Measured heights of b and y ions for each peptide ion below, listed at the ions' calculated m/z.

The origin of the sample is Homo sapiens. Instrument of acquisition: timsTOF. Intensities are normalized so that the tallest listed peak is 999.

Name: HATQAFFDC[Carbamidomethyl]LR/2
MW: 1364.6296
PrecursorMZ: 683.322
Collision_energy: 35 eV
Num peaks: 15
209.103 463 b2
310.151 718 b3
438.210 476 b4
448.234 261 y3
509.247 952 b5
563.261 449 y4
656.315 302 b6
710.329 456 y5
803.383 456 b7
857.397 402 y6
918.410 456 b8
928.435 999 y7
1056.493 389 y8
1157.541 416 y9
1228.578 241 y10

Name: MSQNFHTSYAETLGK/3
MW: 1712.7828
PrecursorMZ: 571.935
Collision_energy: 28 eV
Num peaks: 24
219.080 136 b2
274.158 334 y5^2
317.218 331 y3
418.266 204 y4
461.181 408 b4
467.198 301 b8^2
547.309 228 y5
553.777 434 y10^2
584.248 340 b10^2
618.346 364 y6
627.312 340 y11^2
648.769 293 b11^2
684.333 458 y12^2
699.293 210 b12^2
745.309 154 b6
748.362 488 y13^2
781.409 340 y7
784.346 59 b14^2
791.878 999 y14^2
868.441 186 y8
969.489 133 y9
1106.548 163 y10
1167.489 157 b10
1367.659 118 y12

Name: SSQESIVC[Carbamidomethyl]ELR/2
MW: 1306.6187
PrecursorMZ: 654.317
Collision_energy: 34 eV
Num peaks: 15
288.203 323 y2
303.130 165 b3
417.246 353 y3
432.173 392 b4
519.205 334 b5
577.276 645 y4
632.289 549 b6
676.345 772 y5
731.357 135 b7
789.429 488 y6
876.461 999 y7
1005.503 603 y8
1020.430 150 b9
1133.514 223 b10
1133.562 96 y9